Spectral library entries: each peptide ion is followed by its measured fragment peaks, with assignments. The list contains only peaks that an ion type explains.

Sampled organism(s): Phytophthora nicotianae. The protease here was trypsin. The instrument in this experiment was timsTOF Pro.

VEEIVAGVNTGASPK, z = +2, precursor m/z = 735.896
mz=229.122 int=4 (b2+)
mz=331.198 int=1 (y3+)
mz=358.162 int=18 (b3+)
mz=372.178 int=3 (int. EEI)
mz=471.251 int=12 (b4+)
mz=542.304 int=14 (y6-H2O+)
mz=560.298 int=3 (y6+)
mz=570.315 int=9 (b5+)
mz=621.841 int=2 (y13++)
mz=641.352 int=6 (b6+)
mz=670.377 int=1 (a7+)
mz=674.351 int=21 (y7+)
mz=698.373 int=7 (b7+)
mz=773.426 int=11 (y8+)
mz=797.446 int=5 (b8+)
mz=830.437 int=72 (y9+)
mz=901.478 int=100 (y10+)
mz=1000.546 int=73 (y11+)
mz=1113.633 int=14 (y12+)
mz=1242.675 int=14 (y13+)
mz=1371.729 int=2 (y14+)
mz=1470.790 int=5 (precursor+)
Probability correct: 99%